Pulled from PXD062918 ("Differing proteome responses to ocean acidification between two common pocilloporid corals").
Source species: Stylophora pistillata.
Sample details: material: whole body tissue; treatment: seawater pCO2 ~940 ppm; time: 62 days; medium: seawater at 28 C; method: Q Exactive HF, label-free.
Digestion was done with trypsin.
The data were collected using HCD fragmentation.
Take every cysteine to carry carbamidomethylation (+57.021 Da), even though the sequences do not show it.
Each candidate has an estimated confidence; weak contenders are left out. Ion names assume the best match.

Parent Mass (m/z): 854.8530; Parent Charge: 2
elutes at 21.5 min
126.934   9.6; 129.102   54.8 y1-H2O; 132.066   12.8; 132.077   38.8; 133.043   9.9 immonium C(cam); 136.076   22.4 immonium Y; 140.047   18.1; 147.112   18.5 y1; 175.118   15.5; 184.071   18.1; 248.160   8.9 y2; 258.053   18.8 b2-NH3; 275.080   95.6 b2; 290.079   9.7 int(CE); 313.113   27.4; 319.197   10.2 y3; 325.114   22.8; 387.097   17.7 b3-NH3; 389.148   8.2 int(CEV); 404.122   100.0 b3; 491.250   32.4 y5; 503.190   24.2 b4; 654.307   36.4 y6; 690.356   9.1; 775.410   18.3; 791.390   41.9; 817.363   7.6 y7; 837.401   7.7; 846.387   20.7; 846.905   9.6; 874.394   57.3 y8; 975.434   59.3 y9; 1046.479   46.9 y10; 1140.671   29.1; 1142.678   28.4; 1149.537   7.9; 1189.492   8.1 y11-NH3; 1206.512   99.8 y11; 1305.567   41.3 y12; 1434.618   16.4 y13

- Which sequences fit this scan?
  NCEVCATGYYGDATK, 99%